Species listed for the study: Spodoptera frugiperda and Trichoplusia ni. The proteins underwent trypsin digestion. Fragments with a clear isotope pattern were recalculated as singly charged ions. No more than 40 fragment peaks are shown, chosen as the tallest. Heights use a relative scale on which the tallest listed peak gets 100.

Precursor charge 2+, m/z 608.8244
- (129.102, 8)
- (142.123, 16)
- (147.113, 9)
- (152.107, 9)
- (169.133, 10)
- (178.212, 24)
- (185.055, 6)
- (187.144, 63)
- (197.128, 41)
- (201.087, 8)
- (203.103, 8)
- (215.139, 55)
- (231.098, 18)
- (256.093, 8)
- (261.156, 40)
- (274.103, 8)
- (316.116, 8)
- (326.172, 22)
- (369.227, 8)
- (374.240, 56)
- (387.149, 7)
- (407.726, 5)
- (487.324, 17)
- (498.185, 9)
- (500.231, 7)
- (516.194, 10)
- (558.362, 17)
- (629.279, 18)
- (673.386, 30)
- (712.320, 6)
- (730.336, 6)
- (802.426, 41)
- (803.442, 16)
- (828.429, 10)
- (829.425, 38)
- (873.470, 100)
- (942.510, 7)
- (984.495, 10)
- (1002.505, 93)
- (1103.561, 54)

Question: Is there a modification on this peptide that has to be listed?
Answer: Modifications to report: none.

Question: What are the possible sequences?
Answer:
- LTEAEDAIINK (prob. 99%)

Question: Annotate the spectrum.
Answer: 147.11 [y1]; 261.16 [y2]; 374.24 [y3]; 487.32 [y4]; 558.36 [y5]; 673.39 [y6]; 802.43 [y7]; 873.47 [y8]; 1002.51 [y9]; 1103.56 [y10]; 215.14 [b2]; 129.10 [y1-H2O]; 984.50 [y9-H2O]; 197.13 [b2-H2O]; 326.17 [b3-H2O]; 712.32 [b7-H2O]; 187.14 [a2]; 201.09 [int EA]; 203.10 [int TE-CO]; 231.10 [int TE]; 316.12 [int AED]; 387.15 [int AEDA]

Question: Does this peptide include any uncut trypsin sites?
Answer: No, none.

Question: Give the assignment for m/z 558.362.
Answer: m/z 558.362 is y5: the last 5 residues (AIINK), charge 1+.